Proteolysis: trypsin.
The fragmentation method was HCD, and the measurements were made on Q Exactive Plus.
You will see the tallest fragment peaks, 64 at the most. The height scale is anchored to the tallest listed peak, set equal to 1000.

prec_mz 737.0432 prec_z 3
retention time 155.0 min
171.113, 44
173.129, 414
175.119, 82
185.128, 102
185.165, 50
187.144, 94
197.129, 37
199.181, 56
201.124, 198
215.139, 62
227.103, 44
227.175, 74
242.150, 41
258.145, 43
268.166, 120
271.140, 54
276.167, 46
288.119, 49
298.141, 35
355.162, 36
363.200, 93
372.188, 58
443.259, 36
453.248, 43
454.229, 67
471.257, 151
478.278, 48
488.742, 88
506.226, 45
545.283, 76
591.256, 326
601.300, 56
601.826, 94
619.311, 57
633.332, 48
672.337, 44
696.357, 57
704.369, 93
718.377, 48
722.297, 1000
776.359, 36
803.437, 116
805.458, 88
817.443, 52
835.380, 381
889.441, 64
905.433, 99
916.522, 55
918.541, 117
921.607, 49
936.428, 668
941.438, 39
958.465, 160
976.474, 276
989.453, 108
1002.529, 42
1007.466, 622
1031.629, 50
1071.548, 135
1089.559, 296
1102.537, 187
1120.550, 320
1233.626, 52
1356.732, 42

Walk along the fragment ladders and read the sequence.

The neutral mass calculated from the precursor m/z 737.0432 and charge 3+ is 2208.108 Da.

Series: y; read from: C-terminus; start: water plus a proton (19.018):
y1 175.119: +156.101 = R
y2 276.167: +101.048 = T
y3 363.200: +87.033 = S
y4 591.256: +228.056 = C(+125.05)
y5 722.297: +131.041 = M
y6 835.380: +113.083 = L/I
y7 936.428: +101.048 = T
y8 1007.466: +71.038 = A
y9 1120.550: +113.084 = L/I
y10 1233.626: +113.076 = L/I
Spacing between the final y ion and MH+: 975.49 = a gap that this step does not resolve

From the N-terminus, the b series, with one proton (1.007) as its origin:
b2 201.124: +200.117 = possibly L/I + S, or T + V
b3 258.145: +57.021 = G
b4 372.188: +114.043 = N
b5 471.257: +99.069 = V
b? 905.433: +434.176 = a gap that this step does not resolve
b? 976.474: +71.041 = A
b? 1089.559: +113.085 = L/I

Partial sequence: [200.117 Da]GNV[434.176 Da]ALLATLMC(nem)STR. Any L could be I.

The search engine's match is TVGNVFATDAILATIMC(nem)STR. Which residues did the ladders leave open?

- TV: calculated 200.116, observed 200.117
- FATD: calculated 434.180, observed 434.176
Its calculated mass is 2208.092 Da, and the precursor gives 2208.108.

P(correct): 99%
What each peak is: a2 173.129, y1 175.119, int AI 185.128, int TI-28 187.144, int TI-18 197.129, int IL-28 199.181, b2 201.124, int TI 215.139, int IL 227.175, b3 258.145, int VGN 271.140, y2 276.167, int ATD 288.119, b4-17 355.162, y3 363.200, b4 372.188, a5 443.259, b5-18 453.248, b5-17 454.229, b5 471.257, y4 591.256, b6-17 601.300, b7-17 672.337, y5 722.297, y6 835.380, b9 905.433, y7 936.428, b10-18 958.465, b10 976.474, y8-18 989.453, y8 1007.466, b11-18 1071.548, b11 1089.559, y9-18 1102.537, y9 1120.550, y10 1233.626